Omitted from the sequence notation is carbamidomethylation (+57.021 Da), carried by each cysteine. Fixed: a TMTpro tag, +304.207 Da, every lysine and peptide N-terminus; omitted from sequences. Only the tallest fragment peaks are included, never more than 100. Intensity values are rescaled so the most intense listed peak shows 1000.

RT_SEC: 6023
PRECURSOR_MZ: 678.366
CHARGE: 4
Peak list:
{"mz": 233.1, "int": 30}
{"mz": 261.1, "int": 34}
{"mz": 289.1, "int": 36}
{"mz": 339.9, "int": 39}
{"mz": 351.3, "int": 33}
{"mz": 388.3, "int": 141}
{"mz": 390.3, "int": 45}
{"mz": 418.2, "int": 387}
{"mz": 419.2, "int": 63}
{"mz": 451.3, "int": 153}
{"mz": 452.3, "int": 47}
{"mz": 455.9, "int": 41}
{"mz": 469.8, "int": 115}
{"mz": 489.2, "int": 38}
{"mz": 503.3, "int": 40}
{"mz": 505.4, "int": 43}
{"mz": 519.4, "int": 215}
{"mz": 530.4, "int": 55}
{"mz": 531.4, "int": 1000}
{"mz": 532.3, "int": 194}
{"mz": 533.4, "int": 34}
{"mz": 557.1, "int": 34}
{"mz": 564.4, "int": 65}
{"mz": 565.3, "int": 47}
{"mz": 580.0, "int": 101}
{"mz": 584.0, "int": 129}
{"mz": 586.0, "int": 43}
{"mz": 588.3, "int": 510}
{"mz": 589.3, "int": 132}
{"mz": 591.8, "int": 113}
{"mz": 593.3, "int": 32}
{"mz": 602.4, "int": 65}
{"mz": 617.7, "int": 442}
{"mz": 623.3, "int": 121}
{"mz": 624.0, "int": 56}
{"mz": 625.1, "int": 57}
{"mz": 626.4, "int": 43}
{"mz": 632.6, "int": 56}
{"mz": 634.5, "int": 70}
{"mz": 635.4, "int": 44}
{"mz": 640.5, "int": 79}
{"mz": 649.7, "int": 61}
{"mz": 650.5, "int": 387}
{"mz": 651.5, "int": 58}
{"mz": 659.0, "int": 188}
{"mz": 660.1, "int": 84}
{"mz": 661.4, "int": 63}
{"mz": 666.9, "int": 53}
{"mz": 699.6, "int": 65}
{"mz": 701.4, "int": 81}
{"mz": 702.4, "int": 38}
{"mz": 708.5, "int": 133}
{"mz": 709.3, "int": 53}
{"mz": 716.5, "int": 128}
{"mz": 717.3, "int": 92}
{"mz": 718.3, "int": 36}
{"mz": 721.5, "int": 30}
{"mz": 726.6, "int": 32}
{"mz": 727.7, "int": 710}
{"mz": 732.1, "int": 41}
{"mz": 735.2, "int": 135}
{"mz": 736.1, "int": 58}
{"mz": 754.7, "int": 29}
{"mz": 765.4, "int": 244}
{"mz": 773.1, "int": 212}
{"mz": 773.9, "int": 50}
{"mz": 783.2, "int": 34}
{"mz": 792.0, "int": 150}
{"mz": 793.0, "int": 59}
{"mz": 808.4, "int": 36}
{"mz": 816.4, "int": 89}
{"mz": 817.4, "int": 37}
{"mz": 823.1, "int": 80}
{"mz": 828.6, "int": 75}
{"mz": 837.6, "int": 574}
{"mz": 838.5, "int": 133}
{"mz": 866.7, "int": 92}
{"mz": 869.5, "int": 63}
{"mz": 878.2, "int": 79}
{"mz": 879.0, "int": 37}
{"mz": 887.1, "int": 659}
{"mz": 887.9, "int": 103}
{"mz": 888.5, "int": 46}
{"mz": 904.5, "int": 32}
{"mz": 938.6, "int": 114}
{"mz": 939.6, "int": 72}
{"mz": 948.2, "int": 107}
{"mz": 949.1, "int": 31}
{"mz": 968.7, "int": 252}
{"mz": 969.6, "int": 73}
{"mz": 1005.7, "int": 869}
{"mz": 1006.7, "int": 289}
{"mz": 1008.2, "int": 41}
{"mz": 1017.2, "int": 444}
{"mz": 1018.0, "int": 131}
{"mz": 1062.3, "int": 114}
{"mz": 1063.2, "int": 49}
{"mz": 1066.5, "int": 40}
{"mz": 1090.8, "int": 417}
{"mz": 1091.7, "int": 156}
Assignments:
ion	m/z
y2	289.1
a1	390.3
y3	418.2
y3 isotope	419.2
b5++	469.8
b6++	519.4
b2 or y4	531.4
b7++	584.0
y5	588.3
y5 isotope	589.3
y15+++	591.8
y10++	602.4
a3	650.5
y11++	659.0
y6	701.4
y6 isotope	702.4
y12++	716.5
y18+++	727.7
y13++	773.1
y7	816.4
y7 isotope	817.4
b11++	823.1
y14++	837.6
b12++	866.7
y15++	887.1
b5	938.6
b5 isotope	939.6
b13++	948.2
y16++	968.7
b14++	1005.7
y17++	1017.2
b15++	1062.3
y9	1066.5
b16++ or y18++	1090.8
Hits:
1. LIFPYVELDLHSYDLGIENR: 0.99
Modified residues: only the fixed ones
Formula: C120[13C]7H193N27[15N]2O36
Monoisotopic mass: 2709.4339 Da
Matched intensity: 62%
Bonds covered: 16 of 19
Neutral mass: 2709.435 Da
Order not fixed by the main ion series: L1-I2, G16-I17, N19-R20

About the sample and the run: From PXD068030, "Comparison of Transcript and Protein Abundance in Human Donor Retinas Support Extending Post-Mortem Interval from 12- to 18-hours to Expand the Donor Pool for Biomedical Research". Derived from Homo sapiens. Sample conditions: material: retina (macular punch inferior to fovea); mixed in multiplex: post-mortem interval 12 h and 18 h, 7 donors; fraction: high pH fraction 31% acetonitrile. enzyme=trypsin. Instrument and fragmentation method: Orbitrap Eclipse, CID. Fragments were measured at unit resolution, so match them within 0.5 m/z.